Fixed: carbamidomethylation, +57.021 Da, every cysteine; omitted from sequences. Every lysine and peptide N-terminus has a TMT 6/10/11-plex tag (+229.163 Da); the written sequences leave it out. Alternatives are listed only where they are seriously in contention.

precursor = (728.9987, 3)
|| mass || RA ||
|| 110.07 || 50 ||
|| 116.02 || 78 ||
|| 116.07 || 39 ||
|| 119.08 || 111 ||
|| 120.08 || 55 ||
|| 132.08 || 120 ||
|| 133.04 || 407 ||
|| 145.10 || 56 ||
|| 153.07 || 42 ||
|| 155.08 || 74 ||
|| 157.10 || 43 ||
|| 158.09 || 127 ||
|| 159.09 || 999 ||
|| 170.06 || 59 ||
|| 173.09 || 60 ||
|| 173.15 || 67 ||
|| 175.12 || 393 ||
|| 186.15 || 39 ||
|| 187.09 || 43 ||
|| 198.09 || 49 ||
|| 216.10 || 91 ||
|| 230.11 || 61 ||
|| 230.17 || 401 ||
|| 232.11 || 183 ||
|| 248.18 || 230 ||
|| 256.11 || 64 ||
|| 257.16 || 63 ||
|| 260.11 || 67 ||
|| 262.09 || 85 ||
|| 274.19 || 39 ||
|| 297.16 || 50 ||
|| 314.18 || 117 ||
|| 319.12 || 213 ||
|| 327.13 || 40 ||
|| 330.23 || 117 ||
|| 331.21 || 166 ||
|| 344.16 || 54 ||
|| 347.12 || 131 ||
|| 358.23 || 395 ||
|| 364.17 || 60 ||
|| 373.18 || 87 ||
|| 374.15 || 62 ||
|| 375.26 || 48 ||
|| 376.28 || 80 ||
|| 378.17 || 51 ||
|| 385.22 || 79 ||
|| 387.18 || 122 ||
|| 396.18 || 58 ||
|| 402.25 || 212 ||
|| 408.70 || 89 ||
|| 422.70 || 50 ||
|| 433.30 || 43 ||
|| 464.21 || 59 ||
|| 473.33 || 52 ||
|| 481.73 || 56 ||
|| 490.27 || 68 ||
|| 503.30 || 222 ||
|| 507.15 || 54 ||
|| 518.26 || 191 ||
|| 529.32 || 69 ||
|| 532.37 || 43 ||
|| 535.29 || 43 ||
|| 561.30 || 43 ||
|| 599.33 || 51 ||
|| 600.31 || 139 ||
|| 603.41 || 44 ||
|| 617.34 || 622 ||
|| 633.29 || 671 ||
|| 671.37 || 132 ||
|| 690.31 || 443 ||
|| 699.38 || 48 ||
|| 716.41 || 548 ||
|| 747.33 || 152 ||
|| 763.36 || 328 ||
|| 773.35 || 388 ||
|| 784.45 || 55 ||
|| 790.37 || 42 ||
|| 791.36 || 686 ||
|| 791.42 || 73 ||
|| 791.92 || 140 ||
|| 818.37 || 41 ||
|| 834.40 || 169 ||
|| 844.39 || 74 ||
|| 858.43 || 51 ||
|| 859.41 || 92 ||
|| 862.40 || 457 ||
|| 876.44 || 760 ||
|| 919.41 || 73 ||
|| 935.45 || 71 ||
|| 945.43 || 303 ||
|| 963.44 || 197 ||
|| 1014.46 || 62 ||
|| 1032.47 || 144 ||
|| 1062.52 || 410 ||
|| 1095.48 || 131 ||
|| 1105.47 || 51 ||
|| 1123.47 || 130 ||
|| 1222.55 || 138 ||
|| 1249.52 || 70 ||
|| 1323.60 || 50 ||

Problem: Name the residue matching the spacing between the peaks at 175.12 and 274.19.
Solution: For a gap of 99.07, the match is valine (V), with residue mass 99.07.

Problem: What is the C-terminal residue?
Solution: It is arginine (R).

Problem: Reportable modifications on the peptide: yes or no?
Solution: Yes. The peptide carries the following: deamidation on N3.

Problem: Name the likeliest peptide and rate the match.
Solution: QCN[Deamidated]GTATCWCVNTAGVR (confidence 0.99)

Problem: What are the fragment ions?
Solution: immonium C(cam) = 133.04; int(TA-28) = 145.10; int(TA-18) = 155.08; int(GV) = 157.10; y1-17 = 158.09; immonium W = 159.09; int(TA) = 173.09; y1 = 175.12; int(NT-18) = 198.09; int(NT) = 216.10; int(GTA) = 230.11; tag ion = 230.17; int(CV-28) = 232.11; y2-17 = 257.16; int(CV) = 260.11; int(TC) = 262.09; y2 = 274.19; y3-17 = 314.18; int(CW-28) = 319.12; a1 = 330.23; y3 = 331.21; int(NTAG) = 344.16; int(CW) = 347.12; b1 = 358.23; int(CVN) = 374.15; y4-17 = 385.22; y4 = 402.25; a2 = 490.27; y5 = 503.30; int(CWC) = 507.15; b2 = 518.26; y6-18 = 599.33; y6-17 = 600.31; y6 = 617.34; b3 = 633.29; b4 = 690.31; y7-17 = 699.38; y7 = 716.41; a5 = 763.36; b5-18 = 773.35; b5 = 791.36; a6 = 834.40; b6-18 = 844.39; y8-18 = 858.43; y8-17 = 859.41; b6 = 862.40; y8 = 876.44; a7 = 935.45; b7-18 = 945.43; b7 = 963.44; y9 = 1062.52; a8 = 1095.48; b8-18 = 1105.47; b8 = 1123.47; y10 = 1222.55; y11 = 1323.60

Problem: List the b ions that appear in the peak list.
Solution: b1, b2, b3, b4, b5, b6, b7 and b8.

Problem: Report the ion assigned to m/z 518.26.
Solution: m/z 518.26 is due to b2, that is, the first 2 residues (QC), charge 1+.

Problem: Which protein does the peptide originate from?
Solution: Epithelial cell adhesion molecule (Epcam, Q99JW5), residues 109 to 125.

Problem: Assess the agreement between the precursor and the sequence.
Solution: By calculation the m/z is 728.9977, which means an error of +1.3 ppm.